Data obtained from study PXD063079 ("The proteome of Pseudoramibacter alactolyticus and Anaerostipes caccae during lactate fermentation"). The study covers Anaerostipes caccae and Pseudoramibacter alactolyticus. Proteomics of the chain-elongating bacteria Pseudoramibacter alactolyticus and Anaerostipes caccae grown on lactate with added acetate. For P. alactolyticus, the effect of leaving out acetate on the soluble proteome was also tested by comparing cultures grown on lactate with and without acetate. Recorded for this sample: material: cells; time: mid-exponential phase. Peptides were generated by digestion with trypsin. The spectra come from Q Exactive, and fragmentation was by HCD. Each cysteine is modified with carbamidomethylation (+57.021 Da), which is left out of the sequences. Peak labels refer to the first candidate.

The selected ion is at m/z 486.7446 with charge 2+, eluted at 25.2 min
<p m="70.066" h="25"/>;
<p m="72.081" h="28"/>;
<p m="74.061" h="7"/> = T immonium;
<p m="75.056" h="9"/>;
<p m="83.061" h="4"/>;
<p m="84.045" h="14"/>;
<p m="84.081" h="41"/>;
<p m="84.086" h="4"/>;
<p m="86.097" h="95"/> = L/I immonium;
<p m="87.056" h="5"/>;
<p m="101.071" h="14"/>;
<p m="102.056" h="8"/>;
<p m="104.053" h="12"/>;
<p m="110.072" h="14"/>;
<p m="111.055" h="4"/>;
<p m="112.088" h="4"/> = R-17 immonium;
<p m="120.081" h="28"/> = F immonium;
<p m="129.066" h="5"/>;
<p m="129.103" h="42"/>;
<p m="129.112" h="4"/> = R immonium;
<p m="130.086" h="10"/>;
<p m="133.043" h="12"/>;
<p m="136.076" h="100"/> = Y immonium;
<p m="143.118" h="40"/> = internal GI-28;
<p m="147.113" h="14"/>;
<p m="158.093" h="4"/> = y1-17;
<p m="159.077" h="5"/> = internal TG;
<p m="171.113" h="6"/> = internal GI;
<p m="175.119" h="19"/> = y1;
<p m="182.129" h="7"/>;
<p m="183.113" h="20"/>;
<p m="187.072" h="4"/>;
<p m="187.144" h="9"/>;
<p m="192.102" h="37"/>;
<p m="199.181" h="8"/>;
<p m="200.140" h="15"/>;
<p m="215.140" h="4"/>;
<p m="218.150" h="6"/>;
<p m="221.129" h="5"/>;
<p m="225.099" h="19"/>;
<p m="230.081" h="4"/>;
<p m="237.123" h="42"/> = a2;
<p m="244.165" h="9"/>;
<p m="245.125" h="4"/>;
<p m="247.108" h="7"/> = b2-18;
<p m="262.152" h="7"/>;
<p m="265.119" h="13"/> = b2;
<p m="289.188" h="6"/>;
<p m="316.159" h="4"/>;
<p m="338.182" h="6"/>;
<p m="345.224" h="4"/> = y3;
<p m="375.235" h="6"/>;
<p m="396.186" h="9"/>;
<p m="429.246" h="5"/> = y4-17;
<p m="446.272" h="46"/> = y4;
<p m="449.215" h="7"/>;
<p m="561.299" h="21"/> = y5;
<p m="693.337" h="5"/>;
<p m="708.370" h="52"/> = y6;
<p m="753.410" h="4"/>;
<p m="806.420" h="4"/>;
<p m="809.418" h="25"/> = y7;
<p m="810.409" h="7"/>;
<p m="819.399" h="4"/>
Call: YTFDTGIR, probability 99%
Theoretical neutral mass: 971.4712 Da
Error: +3.5 ppm
Share of listed intensity explained: 52%
Bond coverage: 6 of 7
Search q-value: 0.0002
Species: Anaerostipes caccae
Neutral mass: 971.475 Da